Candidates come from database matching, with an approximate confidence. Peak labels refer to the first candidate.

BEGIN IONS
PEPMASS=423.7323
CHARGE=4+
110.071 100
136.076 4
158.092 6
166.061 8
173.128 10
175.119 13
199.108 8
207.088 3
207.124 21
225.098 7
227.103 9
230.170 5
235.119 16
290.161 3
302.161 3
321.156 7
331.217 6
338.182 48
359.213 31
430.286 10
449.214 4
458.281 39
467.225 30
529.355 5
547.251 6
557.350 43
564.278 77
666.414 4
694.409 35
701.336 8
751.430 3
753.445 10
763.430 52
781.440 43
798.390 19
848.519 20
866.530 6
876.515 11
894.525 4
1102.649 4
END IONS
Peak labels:
* 110.071 = imm. H
* 136.076 = imm. Y
* 158.092 = y1-NH3
* 175.119 = y1
* 199.108 = internal PE-CO
* 207.088 = internal HS-H2O
* 207.124 = internal PH-CO
* 225.098 = internal HS
* 227.103 = internal PE
* 230.170 = whole tag
* 235.119 = internal PH
* 321.156 = y2-NH3
* 331.217 = a1
* 338.182 = y2
* 359.213 = b1
* 430.286 = a2
* 449.214 = y3-H2O
* 458.281 = b2
* 467.225 = y3
* 529.355 = a3
* 547.251 = y4-NH3
* 557.350 = b3
* 564.278 = y4
* 666.414 = a4
* 694.409 = b4
* 701.336 = y5
* 753.445 = a5
* 763.430 = b5-H2O
* 781.440 = b5
* 798.390 = y6
* 866.530 = a6
* 876.515 = b6-H2O
* 894.525 = b6
Suggested sequence: [+229.1629]-EVVHSIPHPEYR
P(correct): 99%
Alternatives: none
Modifications: a TMT 6/10/11-plex tag on the N-terminus; Molecular formula: C74[13C]4H119N20[15N]O21; Calculated mass: 1690.8994 Da; Precursor mass error: +0.4 ppm; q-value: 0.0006; Source protein: Kallikrein-13 (KLK13, Q9UKR3); Residues: 102-113; Protein's organism: Homo sapiens; Order taken from the database: none

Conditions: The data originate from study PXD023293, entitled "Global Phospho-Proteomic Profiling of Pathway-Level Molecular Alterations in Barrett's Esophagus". The sample analysed here came from Homo sapiens. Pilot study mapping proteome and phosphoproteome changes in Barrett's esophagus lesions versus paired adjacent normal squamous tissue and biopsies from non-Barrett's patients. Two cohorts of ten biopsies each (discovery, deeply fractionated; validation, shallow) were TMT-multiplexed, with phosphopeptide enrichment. Sample details: material: esophageal biopsy; multiplexed: Barrett's esophagus, paired adjacent normal and non-Barrett's control biopsies. Proteolysis was carried out with trypsin. Instrument of acquisition: Q Exactive HF-X. Processing: isotope clusters collapsed and converted to charge 1; other peaks left as measured.